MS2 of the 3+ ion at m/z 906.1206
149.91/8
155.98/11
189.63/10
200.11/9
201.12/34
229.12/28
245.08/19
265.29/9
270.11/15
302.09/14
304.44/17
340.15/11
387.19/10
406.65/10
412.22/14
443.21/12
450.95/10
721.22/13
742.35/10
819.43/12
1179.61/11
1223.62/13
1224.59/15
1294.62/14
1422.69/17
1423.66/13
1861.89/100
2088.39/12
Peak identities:
1223.62 y11
1294.62 y12 +A
1861.89 y19
229.12 b2 +EV
443.21 b4 +VD
742.35 b7 +EGL
1422.69 b15
201.12 a2
245.08 internal DE
270.11 internal PGD
302.09 internal DEG
Candidate sequences:
- EVVDEGLIPGDGLGAAGLDSSFYGHLK | tentative, 60%
Observed mass: 2715.340 Da

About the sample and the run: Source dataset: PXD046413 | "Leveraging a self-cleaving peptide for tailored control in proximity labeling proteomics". Species of origin: Homo sapiens. Sample details: material: cells; extract: streptavidin pull-down of biotinylated proteins. Protease used: trypsin. Source instrument: Q Exactive HF. Charge deconvolution was applied to those fragments whose charge was readable.